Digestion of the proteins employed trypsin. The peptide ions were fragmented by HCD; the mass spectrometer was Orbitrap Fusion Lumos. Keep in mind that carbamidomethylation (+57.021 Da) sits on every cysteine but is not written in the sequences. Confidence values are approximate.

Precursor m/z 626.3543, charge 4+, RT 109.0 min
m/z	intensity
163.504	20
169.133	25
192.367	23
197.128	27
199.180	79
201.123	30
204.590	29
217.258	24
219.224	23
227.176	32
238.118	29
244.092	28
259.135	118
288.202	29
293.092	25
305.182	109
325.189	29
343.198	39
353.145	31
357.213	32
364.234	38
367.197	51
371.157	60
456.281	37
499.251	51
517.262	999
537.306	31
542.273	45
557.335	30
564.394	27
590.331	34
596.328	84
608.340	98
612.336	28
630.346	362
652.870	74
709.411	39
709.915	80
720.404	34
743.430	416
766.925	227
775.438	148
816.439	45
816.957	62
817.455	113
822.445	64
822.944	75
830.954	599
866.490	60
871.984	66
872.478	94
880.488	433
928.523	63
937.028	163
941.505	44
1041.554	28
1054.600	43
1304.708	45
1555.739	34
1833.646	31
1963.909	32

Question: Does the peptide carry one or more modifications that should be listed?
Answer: The answer is no.

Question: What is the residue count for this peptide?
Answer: Length: 23 residues.

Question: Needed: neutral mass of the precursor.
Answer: 2501.388 Da, from (m/z − 1.00728) × 4.

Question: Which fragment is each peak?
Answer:
m/z 517.262: y5
m/z 830.954: b15 2+
m/z 880.488: b16 2+
m/z 743.430: y7
m/z 630.346: y6
m/z 766.925: b14 2+
m/z 937.028: b17 2+
m/z 259.135: y5 2+
m/z 305.182: y3
m/z 596.328: b11 2+
m/z 199.180: int. LI-CO
m/z 822.944: b15-NH3 2+ M+1
m/z 652.870: b12 2+
m/z 822.445: b15-NH3 2+
m/z 928.523: b17-NH3 2+
m/z 371.157: int. PDSA
m/z 499.251: y5-H2O
m/z 941.505: b9
m/z 709.411: b13 2+
m/z 364.234: int. IHL
m/z 456.281: b4
m/z 227.176: int. LI
m/z 357.213: b3
m/z 537.306: y20 4+
m/z 201.123: y2-NH3
m/z 612.336: y6-H2O
m/z 244.092: int. DQ

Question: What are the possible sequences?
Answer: {"KDIVTNNGVIHLIDQVLIPDSAK": "very strong, 99%"}